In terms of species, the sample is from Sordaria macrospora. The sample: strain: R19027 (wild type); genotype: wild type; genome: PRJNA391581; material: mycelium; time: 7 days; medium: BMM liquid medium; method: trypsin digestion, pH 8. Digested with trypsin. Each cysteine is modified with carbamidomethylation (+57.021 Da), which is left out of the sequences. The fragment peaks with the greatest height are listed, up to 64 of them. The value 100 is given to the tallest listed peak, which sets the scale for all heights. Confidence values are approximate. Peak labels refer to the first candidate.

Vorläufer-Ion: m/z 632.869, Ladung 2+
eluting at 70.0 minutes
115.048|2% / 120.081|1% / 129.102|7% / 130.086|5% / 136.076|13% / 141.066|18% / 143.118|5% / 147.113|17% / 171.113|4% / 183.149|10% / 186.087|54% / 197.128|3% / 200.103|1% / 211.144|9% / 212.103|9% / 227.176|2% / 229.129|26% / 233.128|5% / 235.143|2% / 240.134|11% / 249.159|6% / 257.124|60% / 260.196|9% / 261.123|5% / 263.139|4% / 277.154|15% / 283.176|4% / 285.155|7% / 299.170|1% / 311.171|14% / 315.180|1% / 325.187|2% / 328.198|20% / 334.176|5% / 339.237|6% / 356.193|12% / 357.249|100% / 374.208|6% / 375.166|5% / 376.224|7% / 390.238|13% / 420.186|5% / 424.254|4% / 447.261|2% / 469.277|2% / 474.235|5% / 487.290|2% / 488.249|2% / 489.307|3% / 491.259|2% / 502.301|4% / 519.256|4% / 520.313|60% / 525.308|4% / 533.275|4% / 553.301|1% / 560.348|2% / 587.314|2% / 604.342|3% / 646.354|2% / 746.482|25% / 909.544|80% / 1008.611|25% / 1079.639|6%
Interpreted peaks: 129.10 is y1-H2O; 130.09 is y1-NH3; 136.08 is Y immonium; 143.12 is int. AV-CO; 147.11 is y1; 171.11 is int. AV; 183.15 is int. PL-CO; 186.09 is b3; 200.10 is int. GAA; 211.14 is int. PL; 227.18 is int. LL; 229.13 is a4; 233.13 is int. YP-CO; 235.14 is int. VY-CO; 249.16 is int. YL-CO; 257.12 is b4; 260.20 is y2; 261.12 is int. YP; 263.14 is int. VY; 277.15 is int. YL; 299.17 is int. GAAV; 328.20 is a5; 334.18 is int. AVY; 339.24 is y3-H2O; 356.19 is b5; 357.25 is y3; 374.21 is int. LYP; 376.22 is int. VYL; 390.24 is int. YLL; 447.26 is int. AVYL; 487.29 is int. LLYP; 489.31 is int. VYLL; 491.26 is a6; 502.30 is y4-H2O; 519.26 is b6; 520.31 is y4; 553.30 is int. YLLY; 746.48 is y6; 909.54 is y7; 1008.61 is y8
Interpretation: GGAAVYLLYPLK (0.99)
Elemental formula: C62H97N13O15; Intensity explained: 84%; Backbone bonds with an ion: 8 of 11; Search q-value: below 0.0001; From protein: Peptidase S59 domain-containing protein (SMACR_03414, A0A8S8ZGR2); Protein positions: 1734-1745; Order taken from the database: G1-A3